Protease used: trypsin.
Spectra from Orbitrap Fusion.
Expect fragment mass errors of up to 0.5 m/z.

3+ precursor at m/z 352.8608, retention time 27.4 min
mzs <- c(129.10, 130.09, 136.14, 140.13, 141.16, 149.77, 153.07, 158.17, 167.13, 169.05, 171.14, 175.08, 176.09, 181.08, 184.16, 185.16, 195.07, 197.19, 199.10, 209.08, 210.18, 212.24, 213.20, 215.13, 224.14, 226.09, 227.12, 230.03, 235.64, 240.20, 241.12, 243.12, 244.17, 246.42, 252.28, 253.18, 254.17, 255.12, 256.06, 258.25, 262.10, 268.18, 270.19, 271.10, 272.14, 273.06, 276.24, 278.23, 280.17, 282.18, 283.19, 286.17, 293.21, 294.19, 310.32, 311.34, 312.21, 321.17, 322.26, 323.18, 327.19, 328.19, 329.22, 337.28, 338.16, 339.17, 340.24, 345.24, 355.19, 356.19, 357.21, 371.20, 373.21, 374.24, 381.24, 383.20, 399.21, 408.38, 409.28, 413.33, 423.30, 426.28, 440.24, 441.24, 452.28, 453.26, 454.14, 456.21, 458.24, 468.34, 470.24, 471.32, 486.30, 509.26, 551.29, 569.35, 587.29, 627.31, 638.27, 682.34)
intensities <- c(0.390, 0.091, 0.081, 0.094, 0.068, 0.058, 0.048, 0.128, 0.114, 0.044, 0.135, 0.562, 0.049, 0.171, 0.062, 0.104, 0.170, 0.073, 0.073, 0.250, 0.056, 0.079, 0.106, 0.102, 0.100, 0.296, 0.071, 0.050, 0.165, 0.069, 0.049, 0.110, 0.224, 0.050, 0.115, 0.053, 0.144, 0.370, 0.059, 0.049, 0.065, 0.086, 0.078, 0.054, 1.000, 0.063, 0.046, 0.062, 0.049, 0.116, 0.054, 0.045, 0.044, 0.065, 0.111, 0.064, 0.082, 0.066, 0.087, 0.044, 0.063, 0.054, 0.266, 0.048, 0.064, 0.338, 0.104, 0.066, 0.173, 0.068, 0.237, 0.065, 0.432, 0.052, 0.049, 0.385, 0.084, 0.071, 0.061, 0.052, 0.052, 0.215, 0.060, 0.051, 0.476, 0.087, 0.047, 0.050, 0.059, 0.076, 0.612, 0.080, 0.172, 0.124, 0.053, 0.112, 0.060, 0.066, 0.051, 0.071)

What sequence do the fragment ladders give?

For precursor m/z 352.8608 and charge 3+: neutral mass 1055.561 Da.

y series, read from the C-terminus, beginning at water plus a proton (19.018):
y1 175.08: +156.06 = R
y2 272.14: +97.06 = P
y3 373.21: +101.07 = T
y4 470.24: +97.03 = P
What remains between the final y ion and the whole peptide (MH+)? 586.33 = a stretch that the mass alone does not identify

b ions, from the N-terminus, starting at a proton (1.007):
b2 244.17: +243.16 = a gap that may be D + K/Q, or E + N, or G + W, or R + S (this step gives no order)
b3 357.21: +113.04 = L/I
b4 486.30: +129.09 = E
b5 587.29: +100.99 = T

Sequence with mass gaps: (243.16 Da)LETPTPR. Each L may be isoleucine.

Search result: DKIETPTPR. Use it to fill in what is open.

243.16 Da is DK, whose residues add up to 243.122.
Total: 1055.561 Da calculated, 1055.561 Da from the precursor.

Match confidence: secure
Peaks accounted for:
175.08	y1
272.14	y2
373.21	y3
470.24	y4
235.64	y4++
244.17	b2
357.21	b3
486.30	b4
587.29	b5
254.17	y2-H2O
255.12	y2-NH3
355.19	y3-H2O
226.09	b2-H2O
339.17	b3-H2O
329.22	a3
374.24	y3 13C